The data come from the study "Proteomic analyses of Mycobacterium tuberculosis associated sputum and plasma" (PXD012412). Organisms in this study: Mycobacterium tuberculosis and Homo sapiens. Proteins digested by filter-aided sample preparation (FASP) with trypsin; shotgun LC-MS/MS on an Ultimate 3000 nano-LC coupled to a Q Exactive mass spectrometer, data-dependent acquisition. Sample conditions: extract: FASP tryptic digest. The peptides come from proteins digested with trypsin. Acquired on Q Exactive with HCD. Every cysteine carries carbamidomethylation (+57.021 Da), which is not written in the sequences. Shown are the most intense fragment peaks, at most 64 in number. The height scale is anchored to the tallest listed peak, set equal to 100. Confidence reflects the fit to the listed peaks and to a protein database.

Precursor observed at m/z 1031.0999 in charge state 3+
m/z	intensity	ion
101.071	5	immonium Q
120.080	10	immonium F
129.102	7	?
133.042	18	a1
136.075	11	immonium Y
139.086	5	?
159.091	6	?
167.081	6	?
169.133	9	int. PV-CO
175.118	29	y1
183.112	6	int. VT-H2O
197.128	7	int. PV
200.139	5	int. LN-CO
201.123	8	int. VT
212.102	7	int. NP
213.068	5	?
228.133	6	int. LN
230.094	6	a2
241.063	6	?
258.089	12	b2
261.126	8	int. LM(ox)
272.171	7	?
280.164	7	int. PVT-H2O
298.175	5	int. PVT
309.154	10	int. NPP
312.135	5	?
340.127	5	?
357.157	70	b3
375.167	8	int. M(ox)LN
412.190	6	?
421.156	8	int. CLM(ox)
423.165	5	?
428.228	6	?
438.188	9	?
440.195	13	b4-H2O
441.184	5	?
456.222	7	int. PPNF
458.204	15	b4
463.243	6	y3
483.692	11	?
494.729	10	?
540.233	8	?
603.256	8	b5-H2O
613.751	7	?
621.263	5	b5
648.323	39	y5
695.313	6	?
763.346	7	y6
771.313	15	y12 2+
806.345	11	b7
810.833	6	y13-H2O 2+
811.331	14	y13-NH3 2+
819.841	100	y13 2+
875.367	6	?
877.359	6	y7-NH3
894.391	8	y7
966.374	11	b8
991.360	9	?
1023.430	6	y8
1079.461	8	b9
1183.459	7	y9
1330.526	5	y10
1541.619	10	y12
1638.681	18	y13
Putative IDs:
1. CPVTYGQCLM(ox)LNPPNFCEMDGQCKR (prob. 99%)
Monoisotopic mass: 3090.2948 Da
Cleavages seen: 17 of 24
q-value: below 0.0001
Protein match: Antileukoproteinase (SLPI, P03973)
Location: 89-113
Observed mass: 3090.278 Da
Order not fixed by the main ion series: C1-P2, G6-Q7, M10-N12, P14-N15, G21-Q22, C23-K24